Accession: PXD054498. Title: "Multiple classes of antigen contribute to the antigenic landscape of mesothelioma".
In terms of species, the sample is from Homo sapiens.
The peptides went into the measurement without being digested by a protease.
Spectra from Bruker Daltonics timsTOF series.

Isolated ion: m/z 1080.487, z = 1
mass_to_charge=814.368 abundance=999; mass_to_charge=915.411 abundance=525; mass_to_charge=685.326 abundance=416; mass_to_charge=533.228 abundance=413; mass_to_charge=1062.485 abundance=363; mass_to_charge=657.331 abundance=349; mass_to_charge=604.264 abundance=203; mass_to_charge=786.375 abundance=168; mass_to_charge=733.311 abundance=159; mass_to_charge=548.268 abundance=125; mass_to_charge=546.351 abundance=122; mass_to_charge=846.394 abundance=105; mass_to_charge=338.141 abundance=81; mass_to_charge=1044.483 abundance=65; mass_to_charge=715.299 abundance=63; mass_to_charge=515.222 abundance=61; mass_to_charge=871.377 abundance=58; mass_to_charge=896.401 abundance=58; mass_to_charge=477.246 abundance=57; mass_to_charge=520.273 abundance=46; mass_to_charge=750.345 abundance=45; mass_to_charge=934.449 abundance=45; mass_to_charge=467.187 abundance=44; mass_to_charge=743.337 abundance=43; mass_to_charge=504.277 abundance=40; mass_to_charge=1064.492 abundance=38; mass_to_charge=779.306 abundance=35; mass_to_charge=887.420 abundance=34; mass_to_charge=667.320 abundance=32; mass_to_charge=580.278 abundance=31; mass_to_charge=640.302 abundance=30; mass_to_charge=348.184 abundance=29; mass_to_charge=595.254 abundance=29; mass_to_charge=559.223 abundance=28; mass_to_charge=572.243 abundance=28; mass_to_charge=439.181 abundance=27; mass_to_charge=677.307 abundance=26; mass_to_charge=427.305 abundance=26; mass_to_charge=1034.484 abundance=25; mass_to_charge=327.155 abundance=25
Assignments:
814.368 → b7
915.411 → b8
685.326 → b6
533.228 → y4
1062.485 → prec-H2O
657.331 → a6
604.264 → y5
786.375 → a7
733.311 → y6
548.268 → b5
846.394 → y7
338.141 → int EAH
715.299 → y6-H2O
515.222 → y4-H2O
520.273 → a5
467.187 → int EAHE
887.420 → a8
667.320 → b6-H2O
348.184 → b3
Call: AYLEAHETF - 99%
Modified residues: none
Formula: C50H69N11O16
Matched intensity: 83%
Cleavages seen: 7 of 8
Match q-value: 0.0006
Source protein: Nuclear pore complex protein Nup107 (NUP107, P57740)
Protein positions: 752-760
Protein's organism: Homo sapiens
Precursor neutral mass: 1079.480 Da
Residues the ladder does not order: A1-Y2